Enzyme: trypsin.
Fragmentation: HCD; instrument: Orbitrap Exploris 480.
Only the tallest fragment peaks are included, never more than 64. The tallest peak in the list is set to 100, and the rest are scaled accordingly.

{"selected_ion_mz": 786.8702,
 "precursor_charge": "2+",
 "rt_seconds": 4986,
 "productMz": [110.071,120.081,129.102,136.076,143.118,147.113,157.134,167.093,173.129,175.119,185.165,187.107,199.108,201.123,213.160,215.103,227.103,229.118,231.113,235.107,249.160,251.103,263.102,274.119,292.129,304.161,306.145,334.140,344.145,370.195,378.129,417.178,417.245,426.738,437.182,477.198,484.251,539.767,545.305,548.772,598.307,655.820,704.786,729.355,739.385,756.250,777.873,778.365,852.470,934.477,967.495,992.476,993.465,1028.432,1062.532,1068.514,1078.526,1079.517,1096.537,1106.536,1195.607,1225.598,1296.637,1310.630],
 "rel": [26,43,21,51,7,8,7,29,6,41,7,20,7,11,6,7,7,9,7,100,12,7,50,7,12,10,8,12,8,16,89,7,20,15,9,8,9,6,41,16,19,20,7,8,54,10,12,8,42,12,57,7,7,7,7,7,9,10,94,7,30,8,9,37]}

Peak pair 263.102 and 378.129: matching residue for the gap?
Observed difference: 115.027. Matching residue: aspartate (D). Residue mass: 115.027.

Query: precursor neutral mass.
By the relation M = (m/z − 1.00728) × 2, M is 1571.726 Da.

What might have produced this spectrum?
1) DFDVEDLH[Carbamidomethyl]QLER - probable

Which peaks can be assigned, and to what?
imm. H 110.071, imm. F 120.081, y(1) 175.119, internal DV-CO 187.107, internal VE-CO 201.123, internal DV 215.103, internal VE 229.118, a(2) 235.107, b(2) 263.102, y(2) 304.161, internal DVE 344.145, b(3) 378.129, y(3) 417.245, y(6)++ 426.738, b(4) 477.198, y(7)++ 484.251, y(8)-H2O++ 539.767, y(4) 545.305, y(8)++ 548.772, y(9)++ 598.307, y(10)++ 655.820, y(11)++ 729.355, y(5) 739.385, y(6) 852.470, y(7) 967.495, b(8) 1028.432, y(8)-H2O 1078.526, y(8)-NH3 1079.517, y(8) 1096.537, y(9) 1195.607, y(10) 1310.630

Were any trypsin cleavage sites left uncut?
It has none.

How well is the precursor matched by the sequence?
Computed m/z 786.8681, giving +2.7 ppm error.

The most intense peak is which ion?
m/z 235.107 represents a(2), namely the first 2 residues (DF), charge 1+, minus CO.